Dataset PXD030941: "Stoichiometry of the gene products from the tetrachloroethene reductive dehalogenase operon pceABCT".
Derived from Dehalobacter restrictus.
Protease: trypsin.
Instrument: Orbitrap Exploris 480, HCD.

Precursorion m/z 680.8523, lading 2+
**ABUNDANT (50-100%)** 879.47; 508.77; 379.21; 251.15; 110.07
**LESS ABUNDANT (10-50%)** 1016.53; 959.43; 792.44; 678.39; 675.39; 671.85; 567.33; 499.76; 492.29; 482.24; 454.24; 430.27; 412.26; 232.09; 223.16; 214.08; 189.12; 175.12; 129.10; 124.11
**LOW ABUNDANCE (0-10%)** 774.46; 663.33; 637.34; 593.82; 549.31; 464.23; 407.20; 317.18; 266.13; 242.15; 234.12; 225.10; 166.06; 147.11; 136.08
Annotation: 175.12: y1 +R; 678.39: y6; 792.44: y7 +N; 879.47: y8 +S; 1016.53: y9 +H; 508.77: y9^2+; 593.82: y11^2+ +GL; 637.34: y12^2+ +S; 232.09: b3 +SSG; 482.24: b5 +LH; 499.76: y9-H2O^2+; 214.08: b3-H2O; 464.23: b5-H2O; 454.24: a5; 671.85: p-H2O^2+; 223.16: LH-CO internal; 225.10: HS internal; 251.15: LH internal; 110.07: imm. H
Proposed peptide: SSGLHSNGFSLVR [secure, 99%]
Precursor mass error: +0.4 ppm | Backbone bonds with an ion: 8 of 12 | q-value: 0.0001 | Protein match: Phosphoribosylformylglycinamidine cyclo-ligase (purM, A0A857DHK3) | Protein positions: 183-195 | Protein's organism: Dehalobacter restrictus | Observed mass: 1359.690 Da